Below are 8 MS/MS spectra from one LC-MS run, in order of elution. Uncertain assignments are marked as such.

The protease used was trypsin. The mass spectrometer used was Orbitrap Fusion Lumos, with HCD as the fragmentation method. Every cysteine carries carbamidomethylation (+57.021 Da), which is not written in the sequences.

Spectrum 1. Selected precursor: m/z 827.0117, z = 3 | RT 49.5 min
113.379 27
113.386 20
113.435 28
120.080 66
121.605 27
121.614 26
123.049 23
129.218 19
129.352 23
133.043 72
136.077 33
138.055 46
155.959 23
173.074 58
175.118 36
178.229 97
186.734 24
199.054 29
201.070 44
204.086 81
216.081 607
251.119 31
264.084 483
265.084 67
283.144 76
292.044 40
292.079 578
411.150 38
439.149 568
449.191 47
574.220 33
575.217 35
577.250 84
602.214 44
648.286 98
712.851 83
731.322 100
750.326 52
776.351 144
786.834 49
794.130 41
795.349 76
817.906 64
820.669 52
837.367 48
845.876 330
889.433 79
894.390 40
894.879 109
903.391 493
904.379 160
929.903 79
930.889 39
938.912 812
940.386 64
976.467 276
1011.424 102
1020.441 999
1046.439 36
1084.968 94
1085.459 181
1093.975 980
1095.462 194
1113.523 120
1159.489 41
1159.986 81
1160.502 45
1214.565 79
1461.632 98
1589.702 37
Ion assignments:
175.118: y1+
449.191: y3+
577.250: y4+
648.286: y5+
776.351: y6+
889.433: y7+
976.467: y8+
1113.523: y9+
1214.565: y10+
1461.632: y12+
731.322: y12++
1589.702: y13+
795.349: y13++
845.876: y14++
903.391: y15++
938.912: y16++
1020.441: y17++
1093.975: y18++
1159.489: y19++
292.079: b2+
439.149: b3+
602.214: b4+
786.834: y13-NH3++
837.367: y14-NH3++
894.390: y15-H2O++
894.879: y15-NH3++
929.903: y16-H2O++
1011.424: y17-H2O++
1084.968: y18-H2O++
1085.459: y18-NH3++
133.043: a1+
264.084: a2+
411.150: a3+
574.220: a4+
820.669: p-H2O+++
120.080: imm. F
136.077: imm. Y
1159.986: y19++ 13C
Likeliest peptide: CMFYADTQSCTHSLQAQNCR isolated at M+1 - 99%
Modifications: only the fixed ones | Theoretical neutral mass: 2476.9981 Da | Cleavages seen: 17 of 19

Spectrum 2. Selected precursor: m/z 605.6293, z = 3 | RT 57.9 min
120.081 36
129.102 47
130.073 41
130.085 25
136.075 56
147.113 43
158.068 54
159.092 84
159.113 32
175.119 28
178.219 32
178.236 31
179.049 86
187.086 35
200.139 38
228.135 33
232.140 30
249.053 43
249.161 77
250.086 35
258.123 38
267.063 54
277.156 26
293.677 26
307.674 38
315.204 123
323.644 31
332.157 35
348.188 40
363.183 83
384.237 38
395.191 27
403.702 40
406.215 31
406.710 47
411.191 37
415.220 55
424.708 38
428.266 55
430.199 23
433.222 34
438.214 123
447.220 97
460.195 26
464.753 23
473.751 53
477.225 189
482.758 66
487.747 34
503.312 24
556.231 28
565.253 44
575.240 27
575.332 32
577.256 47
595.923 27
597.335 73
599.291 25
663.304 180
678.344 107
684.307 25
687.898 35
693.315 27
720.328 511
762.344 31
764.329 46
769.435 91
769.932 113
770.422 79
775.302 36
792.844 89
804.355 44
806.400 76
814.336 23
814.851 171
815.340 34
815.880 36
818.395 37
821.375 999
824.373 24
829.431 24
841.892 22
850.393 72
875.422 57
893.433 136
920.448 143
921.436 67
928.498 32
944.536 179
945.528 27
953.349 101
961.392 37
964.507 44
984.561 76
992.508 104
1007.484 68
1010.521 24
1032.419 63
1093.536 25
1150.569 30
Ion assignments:
175.119: y1+
232.140: y2+
363.183: y3+
477.225: y4+
663.304: y5+
332.157: y5++
720.328: y6+
821.375: y7+
411.191: y7++
920.448: y8+
1007.484: y9+
850.393: y14++
228.135: b2+
384.237: b3+
678.344: b5+
806.400: b6+
403.702: b6++
893.433: b7+
447.220: b7++
992.508: b8+
1150.569: b10+
460.195: y4-NH3+
323.644: y5-NH3++
804.355: y7-NH3+
818.395: y14-CH4SO++
841.892: y14-NH3++
395.191: b6-NH3++
829.431: b7-CH4SO+
875.422: b7-H2O+
438.214: b7-H2O++
928.498: b8-CH4SO+
487.747: b8-H2O++
200.139: a2+
964.507: a8+
599.291: p-NH3+++
565.253: int NRFM[Oxidation]
120.081: imm. F
159.092: imm. W
Likeliest peptide: INRFM[Oxidation]QSVTGWNMGR isolated at M+2 - 99%
Modifications: oxidation on M5 | Theoretical neutral mass: 1811.8559 Da | Cleavages seen: 13 of 14

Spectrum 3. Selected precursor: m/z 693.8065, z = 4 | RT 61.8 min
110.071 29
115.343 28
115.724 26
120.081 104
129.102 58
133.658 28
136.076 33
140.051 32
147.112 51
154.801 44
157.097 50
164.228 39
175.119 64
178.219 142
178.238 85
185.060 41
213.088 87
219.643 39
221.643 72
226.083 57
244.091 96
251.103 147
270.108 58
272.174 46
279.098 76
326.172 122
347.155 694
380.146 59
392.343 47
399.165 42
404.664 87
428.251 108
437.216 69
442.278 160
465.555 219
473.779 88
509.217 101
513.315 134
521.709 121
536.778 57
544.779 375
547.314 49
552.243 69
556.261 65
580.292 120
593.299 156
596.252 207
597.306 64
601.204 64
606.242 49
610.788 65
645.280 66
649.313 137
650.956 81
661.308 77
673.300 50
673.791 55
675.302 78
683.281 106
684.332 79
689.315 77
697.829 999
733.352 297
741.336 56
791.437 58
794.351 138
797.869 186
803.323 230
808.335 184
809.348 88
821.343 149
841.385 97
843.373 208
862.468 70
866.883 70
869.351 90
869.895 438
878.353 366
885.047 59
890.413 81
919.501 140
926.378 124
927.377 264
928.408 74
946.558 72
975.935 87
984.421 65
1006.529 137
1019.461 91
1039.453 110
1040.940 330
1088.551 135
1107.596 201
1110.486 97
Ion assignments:
175.119: y1+
556.261: y9++
697.829: y11++
465.555: y11+++
733.352: y12++
797.869: y13++
841.385: y14++
869.895: y15++
975.935: y17++
650.956: y17+++
794.351: y20+++
843.373: y21+++
244.091: b2+
821.343: b6+
689.315: y11-NH3++
226.083: b2-H2O+
803.323: b6-H2O+
270.108: int PDG
120.081: imm. F
Likeliest peptide: ENFCRNPDGSEAPWCFTSRPGMR isolated at M+1 - 99%
Modifications: only the fixed ones | Theoretical neutral mass: 2770.1799 Da | Cleavages seen: 10 of 22

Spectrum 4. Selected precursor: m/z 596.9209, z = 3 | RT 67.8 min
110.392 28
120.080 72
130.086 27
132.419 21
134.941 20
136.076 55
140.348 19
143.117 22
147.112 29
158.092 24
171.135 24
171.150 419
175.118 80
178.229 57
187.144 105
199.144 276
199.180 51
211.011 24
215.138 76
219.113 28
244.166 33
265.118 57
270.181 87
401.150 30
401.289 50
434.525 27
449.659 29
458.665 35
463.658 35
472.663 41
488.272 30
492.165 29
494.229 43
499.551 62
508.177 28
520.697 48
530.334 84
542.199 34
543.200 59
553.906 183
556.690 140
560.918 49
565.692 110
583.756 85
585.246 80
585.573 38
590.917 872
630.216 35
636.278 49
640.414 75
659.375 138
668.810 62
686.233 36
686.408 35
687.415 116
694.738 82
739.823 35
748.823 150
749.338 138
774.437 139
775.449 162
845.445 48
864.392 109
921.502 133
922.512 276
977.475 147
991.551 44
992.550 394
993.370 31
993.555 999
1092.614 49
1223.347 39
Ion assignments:
175.118: y1+
401.289: y3+
530.334: y4+
659.375: y5+
845.445: y7+
583.756: y10++
668.810: y12++
748.823: y13++
499.551: y13+++
553.906: y14+++
158.092: y1-NH3+
739.823: y13-H2O++
265.118: a2+
590.917: p-H2O+++
136.076: imm. Y
Likeliest peptide: EYCGIPGEADEELLR and a calcium ion in place of two protons (+37.947 Da), position not fixed by the fragments - 75%

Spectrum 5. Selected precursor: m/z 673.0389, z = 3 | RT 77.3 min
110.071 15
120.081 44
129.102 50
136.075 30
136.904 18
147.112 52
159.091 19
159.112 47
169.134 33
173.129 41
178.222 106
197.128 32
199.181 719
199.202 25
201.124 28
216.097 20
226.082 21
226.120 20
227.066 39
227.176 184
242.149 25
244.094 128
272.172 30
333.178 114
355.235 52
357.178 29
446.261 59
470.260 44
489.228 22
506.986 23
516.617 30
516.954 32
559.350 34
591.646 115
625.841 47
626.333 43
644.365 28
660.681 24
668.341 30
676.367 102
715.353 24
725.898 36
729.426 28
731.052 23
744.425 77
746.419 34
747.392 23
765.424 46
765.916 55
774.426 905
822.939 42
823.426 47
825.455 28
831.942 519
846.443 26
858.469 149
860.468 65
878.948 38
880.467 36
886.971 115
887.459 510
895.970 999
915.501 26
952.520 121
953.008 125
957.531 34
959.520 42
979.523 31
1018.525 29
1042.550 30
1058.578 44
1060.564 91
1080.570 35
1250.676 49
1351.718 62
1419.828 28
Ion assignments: none
Likeliest peptide: unidentified

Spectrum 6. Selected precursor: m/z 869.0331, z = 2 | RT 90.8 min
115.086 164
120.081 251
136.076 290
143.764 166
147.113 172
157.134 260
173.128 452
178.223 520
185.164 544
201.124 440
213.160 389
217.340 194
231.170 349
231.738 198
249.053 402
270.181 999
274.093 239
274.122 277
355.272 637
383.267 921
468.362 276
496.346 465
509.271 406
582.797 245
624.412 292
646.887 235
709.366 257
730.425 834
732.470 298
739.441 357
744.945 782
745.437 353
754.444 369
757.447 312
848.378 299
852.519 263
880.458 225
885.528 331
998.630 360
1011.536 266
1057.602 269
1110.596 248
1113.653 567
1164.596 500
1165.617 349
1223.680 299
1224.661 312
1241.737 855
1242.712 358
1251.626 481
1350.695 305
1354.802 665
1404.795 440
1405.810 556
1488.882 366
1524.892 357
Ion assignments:
231.170: y2+
757.447: y7+
885.528: y8+
998.630: y9+
1113.653: y10+
1354.802: y12+
1524.892: y14+
213.160: b2+
270.181: b3+
383.267: b4+
496.346: b5+
624.412: b6+
739.441: b7+
852.519: b8+
646.887: b12++
1223.680: y11-H2O+
754.444: y14-NH3++
1488.882: b14-H2O+
744.945: b14-H2O++
745.437: b14-NH3++
185.164: a2+
355.272: a4+
173.128: int TV-CO
201.124: int TV
Likeliest peptide: IVGLIQDLKPNTITVL - 99%
Modifications: none | Theoretical neutral mass: 1736.0448 Da | Cleavages seen: 10 of 15 | Cleavage: one end was not made by the enzyme

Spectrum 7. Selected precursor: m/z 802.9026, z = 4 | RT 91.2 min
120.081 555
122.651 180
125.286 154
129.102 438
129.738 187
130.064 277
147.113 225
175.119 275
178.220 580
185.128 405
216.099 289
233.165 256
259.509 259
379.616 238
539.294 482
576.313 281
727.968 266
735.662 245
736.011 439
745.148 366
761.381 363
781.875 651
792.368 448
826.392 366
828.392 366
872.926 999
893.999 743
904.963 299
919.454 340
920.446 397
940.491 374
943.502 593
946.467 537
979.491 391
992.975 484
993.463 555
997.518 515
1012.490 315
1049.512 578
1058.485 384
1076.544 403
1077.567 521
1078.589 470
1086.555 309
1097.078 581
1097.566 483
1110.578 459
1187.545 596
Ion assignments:
175.119: y1+
576.313: y5+
761.381: y7+
1086.555: y10+
826.392: y15++
919.454: y16++
992.975: y17++
1049.512: y18++
1110.578: b10+
120.081: b2-NH3++
979.491: b9-H2O+
Likeliest peptide: VREDLPEGTIIM[Oxidation]WLEAHDPDLGQSSQVR isolated at M+1 - 90%
Modifications: oxidation on M12 | Theoretical neutral mass: 3206.5666 Da | Cleavages seen: 8 of 27

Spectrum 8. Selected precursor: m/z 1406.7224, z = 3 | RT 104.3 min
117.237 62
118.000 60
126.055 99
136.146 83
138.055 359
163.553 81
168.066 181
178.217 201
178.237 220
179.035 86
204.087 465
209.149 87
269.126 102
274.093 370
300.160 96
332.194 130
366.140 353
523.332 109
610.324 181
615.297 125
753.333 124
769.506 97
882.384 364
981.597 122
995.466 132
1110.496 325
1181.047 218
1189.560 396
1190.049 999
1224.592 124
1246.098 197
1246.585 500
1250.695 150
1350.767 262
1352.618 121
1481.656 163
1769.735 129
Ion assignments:
332.194: y3+
753.333: y6+
882.384: y7+
995.466: y8+
1110.496: y9+
1352.618: y11+
1481.656: y12+
1189.560: y21++
1246.098: y22++
615.297: b6+
1250.695: b12+
1181.047: y21-NH3++
269.126: int PNG
610.324: int PNGEVI
Likeliest peptide: VESDIAPIAQLLVYTILPNGEVIADTEELDIENCFANK isolated at M+1 - 65% or VESDIAPIAQLLVYTILPN[Deamidated]GEVIADTEELDIENCFANK - 20%
The extra dalton could be deamidation or an isotope peak.